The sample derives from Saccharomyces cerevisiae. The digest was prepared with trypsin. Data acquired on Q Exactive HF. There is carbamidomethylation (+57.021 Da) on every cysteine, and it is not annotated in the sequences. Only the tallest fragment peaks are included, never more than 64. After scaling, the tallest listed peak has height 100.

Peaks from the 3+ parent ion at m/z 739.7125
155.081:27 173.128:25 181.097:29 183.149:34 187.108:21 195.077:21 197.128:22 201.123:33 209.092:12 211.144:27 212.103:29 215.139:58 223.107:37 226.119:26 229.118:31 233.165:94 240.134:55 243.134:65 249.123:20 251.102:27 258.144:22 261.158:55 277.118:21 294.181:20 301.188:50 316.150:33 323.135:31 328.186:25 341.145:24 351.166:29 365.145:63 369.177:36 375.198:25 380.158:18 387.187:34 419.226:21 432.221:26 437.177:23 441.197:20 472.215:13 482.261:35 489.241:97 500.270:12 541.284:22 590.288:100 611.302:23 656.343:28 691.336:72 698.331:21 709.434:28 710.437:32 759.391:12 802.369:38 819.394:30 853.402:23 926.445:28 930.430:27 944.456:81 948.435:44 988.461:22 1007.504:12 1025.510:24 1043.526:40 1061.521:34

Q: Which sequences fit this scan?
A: EKELESIDVLLEQTTGGNNK (confidence 99%)

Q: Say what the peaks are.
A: 173.128 internal SI-CO, 201.123 internal SI, 215.139 internal EL-CO, 229.118 internal ID, 240.134 b2-H2O, 243.134 internal EL, 258.144 b2, 261.158 y2, 316.150 internal SID, 328.186 internal IDV, 369.177 b3-H2O, 375.198 y3, 387.187 b3, 432.221 y4, 472.215 y5-NH3, 482.261 b4-H2O, 489.241 y5, 500.270 b4, 590.288 y6, 611.302 b5-H2O, 691.336 y7, 698.331 b6-H2O, 802.369 y8-NH3, 819.394 y8, 926.445 b8-H2O, 930.430 y9-H2O, 944.456 b8, 948.435 y9, 1025.510 b9-H2O, 1043.526 b9, 1061.521 y10